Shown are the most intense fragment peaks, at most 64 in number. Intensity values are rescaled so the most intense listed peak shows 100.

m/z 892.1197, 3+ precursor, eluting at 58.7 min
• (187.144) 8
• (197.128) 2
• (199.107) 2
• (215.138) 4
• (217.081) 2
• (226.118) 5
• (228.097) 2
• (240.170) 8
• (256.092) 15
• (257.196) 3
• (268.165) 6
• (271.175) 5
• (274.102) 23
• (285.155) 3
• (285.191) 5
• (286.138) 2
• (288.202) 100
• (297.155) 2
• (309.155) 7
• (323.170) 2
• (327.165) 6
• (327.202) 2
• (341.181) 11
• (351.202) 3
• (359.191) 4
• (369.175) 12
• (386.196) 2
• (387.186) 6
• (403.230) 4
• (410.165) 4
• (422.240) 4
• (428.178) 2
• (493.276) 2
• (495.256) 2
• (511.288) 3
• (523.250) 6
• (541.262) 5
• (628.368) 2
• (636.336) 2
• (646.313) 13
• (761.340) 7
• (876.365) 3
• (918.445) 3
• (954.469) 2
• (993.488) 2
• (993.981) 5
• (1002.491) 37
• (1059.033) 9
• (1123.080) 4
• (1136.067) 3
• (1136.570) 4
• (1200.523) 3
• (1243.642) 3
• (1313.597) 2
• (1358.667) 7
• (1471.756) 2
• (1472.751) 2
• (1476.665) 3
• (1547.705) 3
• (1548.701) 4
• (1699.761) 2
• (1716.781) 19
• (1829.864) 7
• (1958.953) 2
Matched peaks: 288.202 = y2+ +LR | 403.230 = y3+ +D | 646.313 = y5+ +NE | 761.340 = y6+ +D | 876.365 = y7+ +D | 918.445 = y16++ | 1002.491 = y18++ +PA | 1059.033 = y19++ +L | 274.102 = b3+ +GDT | 387.186 = b4+ +I | 1136.570 = b21++ | 271.175 = y2-NH3+ | 1200.523 = y10-NH3+ | 1313.597 = y11-NH3+ | 1476.665 = y12-NH3+ | 1547.705 = y13-NH3+ | 993.488 = y18-H2O++ | 993.981 = y18-NH3++ | 1136.067 = y20-NH3++ | 256.092 = b3-H2O+ | 369.175 = b4-H2O+ | 541.262 = b5-NH3+ | 359.191 = a4+ | 187.144 = int TI-CO | 197.128 = int TI-H2O | 215.138 = int TI | 217.081 = int DT | 226.118 = int PAG | 257.196 = int IK[+43.0058]-CO | 285.191 = int IK[+43.0058] | 327.165 = int PAGT | 511.288 = int PAGTIA | 1548.701 = y13-NH3+ isotope
Sequence: GDTIK[+43.0058]LPAGTIAYLANRDDNEDLR [40%]; else something unlisted [60%]

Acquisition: Proteolysis was carried out with trypsin. Fragmentation type: HCD.